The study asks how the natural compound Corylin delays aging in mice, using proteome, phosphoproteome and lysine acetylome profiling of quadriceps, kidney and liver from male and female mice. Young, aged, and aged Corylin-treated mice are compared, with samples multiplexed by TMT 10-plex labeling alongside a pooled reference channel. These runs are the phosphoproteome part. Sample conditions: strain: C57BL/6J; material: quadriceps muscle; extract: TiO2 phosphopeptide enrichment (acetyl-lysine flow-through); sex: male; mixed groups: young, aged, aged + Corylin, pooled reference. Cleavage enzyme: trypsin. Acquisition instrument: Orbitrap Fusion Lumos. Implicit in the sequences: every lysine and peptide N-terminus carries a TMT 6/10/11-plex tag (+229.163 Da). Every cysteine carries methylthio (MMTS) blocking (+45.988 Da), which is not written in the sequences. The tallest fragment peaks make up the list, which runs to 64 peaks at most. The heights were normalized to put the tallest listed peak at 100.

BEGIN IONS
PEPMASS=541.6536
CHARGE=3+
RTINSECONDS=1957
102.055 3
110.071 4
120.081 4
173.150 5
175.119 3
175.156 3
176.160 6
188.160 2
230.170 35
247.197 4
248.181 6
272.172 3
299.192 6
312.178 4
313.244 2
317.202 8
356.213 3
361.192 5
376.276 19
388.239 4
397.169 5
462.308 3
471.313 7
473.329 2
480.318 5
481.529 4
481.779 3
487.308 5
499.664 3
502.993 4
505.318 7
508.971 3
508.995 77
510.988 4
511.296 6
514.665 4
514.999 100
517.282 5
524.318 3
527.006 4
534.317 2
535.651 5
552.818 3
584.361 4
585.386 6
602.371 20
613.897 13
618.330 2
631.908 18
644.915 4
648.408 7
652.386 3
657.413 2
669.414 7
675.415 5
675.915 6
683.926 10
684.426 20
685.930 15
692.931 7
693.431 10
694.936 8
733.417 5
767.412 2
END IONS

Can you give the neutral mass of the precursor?
1621.939 Da, where the mass equals 3 times (m/z − 1.00728).

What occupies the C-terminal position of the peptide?
Lysine [K].

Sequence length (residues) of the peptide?
8 residues.

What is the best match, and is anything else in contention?
S(ph)GPIKPEK (99%)

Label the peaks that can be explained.
y1 376.276, y2 505.318, y3 602.371, y4++ 480.318, y6++ 585.386, y7++ 613.897, b1 397.169, b5++ 511.296, y2-H2O 487.308, y3-H2O 584.361, y4-H2O++ 471.313, b2-H3PO4 356.213, b5-H3PO4++ 462.308, precursor-H3PO4+++ 508.995, precursor-H2O+++ 535.651, Imm-E 102.055, intact tag 230.170